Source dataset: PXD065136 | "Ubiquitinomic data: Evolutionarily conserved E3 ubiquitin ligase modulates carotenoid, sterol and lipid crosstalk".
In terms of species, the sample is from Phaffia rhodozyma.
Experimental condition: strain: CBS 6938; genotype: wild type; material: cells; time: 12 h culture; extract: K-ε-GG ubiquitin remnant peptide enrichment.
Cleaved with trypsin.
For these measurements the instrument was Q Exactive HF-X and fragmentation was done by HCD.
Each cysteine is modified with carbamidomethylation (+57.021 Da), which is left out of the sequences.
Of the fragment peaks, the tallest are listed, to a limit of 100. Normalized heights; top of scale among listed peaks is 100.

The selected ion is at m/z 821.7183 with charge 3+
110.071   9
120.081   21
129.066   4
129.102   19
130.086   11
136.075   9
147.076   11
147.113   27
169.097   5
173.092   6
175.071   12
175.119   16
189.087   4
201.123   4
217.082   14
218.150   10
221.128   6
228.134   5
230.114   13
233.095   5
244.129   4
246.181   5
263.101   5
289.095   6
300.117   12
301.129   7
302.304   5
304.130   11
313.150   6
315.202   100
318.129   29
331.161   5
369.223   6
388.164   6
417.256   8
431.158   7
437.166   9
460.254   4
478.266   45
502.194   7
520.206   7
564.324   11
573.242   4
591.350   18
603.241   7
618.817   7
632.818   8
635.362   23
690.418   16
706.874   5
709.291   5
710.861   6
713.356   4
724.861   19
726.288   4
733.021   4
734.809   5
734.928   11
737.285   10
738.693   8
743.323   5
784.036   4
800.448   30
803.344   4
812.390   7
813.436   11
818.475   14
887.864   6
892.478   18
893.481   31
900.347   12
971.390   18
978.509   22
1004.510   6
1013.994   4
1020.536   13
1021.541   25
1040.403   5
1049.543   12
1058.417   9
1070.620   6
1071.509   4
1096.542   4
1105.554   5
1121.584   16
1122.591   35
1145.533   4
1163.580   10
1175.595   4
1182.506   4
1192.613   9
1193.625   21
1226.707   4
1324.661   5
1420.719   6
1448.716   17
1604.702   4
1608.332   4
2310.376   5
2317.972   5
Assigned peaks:
147.113 y1 +K
218.150 y2 +A
315.202 y3 +P
478.266 y4 +Y
591.350 y5 +I
690.418 y6 +V
818.475 y7 +Q
978.509 y8 +C
1049.543 y9 +A
1163.580 y10 +N
1013.994 y16(2+)
1071.509 y17(2+) +D
175.071 b2 +SS
437.166 b4 +FD
737.285 b6 +YH
900.347 b7 +Y
971.390 b8 +A
1058.417 b9 +S
743.323 b12(2+) +K[GG]NA
129.102 y1-H2O
130.086 y1-NH3
201.123 y2-NH3
460.254 y4-H2O
304.130 b3-H2O
1040.403 b9-H2O
734.809 b12-NH3(2+)
147.076 a2
709.291 a6
388.164 internal CQV
110.071 immonium H
120.081 immonium F
136.075 immonium Y
Candidate peptides:
1. SSFDYHYASK[GG]NACQVIYPAK [firm]
Chemical formula: C110H159N29O34S; Theoretical neutral mass: 2462.1325 Da; Mass error: +0.2 ppm; Bonds covered: 17 of 19; Protein match: ubiquitinyl hydrolase 1 (A0A0F7SMK6); Organism: Phaffia rhodozyma